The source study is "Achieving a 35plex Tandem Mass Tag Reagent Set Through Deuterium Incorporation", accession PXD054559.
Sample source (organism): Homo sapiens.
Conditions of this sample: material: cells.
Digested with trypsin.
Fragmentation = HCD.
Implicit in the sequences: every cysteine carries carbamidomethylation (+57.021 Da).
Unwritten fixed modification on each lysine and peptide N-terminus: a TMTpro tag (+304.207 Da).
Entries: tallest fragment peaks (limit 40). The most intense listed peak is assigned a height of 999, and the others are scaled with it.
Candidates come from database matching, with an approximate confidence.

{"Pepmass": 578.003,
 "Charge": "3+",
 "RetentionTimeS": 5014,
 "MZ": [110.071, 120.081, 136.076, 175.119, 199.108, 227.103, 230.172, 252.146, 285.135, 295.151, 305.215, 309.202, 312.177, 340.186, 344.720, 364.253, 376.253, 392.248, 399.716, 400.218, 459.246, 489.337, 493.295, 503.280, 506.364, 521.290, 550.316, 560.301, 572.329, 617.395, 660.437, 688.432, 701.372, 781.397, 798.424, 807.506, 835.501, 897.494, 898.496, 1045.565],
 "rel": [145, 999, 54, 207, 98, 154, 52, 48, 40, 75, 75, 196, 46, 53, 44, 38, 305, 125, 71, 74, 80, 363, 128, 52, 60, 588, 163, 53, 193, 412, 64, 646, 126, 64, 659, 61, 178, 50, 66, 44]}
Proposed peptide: AIQAFVPEIFHR (0.99)
Mods: only the fixed ones | Elemental formula: C76[13C]7H127N19[15N]2O19 | Monoisotopic mass: 1730.9793 Da | Intensity explained: 74% | Backbone bonds with an ion: 11 of 11 | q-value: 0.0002 | Protein match: DNA topoisomerase 3-alpha (TOP3A, Q13472) | Protein positions: 258-269 | Protein's organism: Homo sapiens | Measured neutral mass: 1730.987 Da | Stretches of unproven order: none
Fragment annotation: Imm-H = 110.071, Imm-F = 120.081, y1 = 175.119, PE-CO internal = 199.108, PE internal = 227.103, FH internal = 285.135, y2-NH3 = 295.151, intact tag = 305.215, y2 = 312.177, PEI internal = 340.186, b1 = 376.253, y6 2+ = 399.716, y3 = 459.246, b2 = 489.337, y4 = 572.329, b3 = 617.395, a4 = 660.437, b4 = 688.432, y5 = 701.372, y6-NH3 = 781.397, y6 = 798.424, a5 = 807.506, b5 = 835.501, y7 = 897.494